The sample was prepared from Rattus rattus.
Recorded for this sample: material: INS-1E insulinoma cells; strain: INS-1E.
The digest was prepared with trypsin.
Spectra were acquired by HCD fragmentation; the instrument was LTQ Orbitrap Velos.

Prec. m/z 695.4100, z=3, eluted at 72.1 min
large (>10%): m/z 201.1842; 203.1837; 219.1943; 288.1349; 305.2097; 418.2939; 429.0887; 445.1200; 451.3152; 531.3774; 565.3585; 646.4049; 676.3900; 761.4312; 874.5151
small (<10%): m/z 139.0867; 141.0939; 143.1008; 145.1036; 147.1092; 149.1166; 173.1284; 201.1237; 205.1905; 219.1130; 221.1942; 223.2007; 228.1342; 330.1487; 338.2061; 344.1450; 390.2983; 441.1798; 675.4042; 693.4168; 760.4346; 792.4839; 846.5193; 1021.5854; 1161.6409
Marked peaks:
mz,ion
451.3152,y1 +K[iTRAQ8plex]
565.3585,y2 +N
693.4168,y3 +Q
792.4839,y4 +V
418.2939,b1 +[iTRAQ8plex]-I
531.3774,b2 +L
646.4049,b3 +D
761.4312,b4 +D
874.5151,b5 +I
1021.5854,b6 +F
675.4042,y3-H2O
676.3900,y3-NH3
1161.6409,b8-H2O
390.2983,a1
846.5193,a5
173.1284,internal-SL-CO
201.1237,internal-SL
219.1130,internal-FA
228.1342,internal-VQ
344.1450,internal-LDD
305.2097,whole tag
First choice: [iTRAQ8plex]-ILDDIFASLVQNK[iTRAQ8plex] - firm, 99%
Formula: C81[13C]14H158N22[15N]2O27
Calculated monoisotopic mass: 2083.2139 Da
Cleavages seen: 10 of 12
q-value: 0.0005
Source protein: Lysine-specific demethylase 3A (Kdm3a, Q63679)
Position in protein: 790-802
Measured neutral mass: 2083.208 Da
Residues the ladder does not order: A7-L9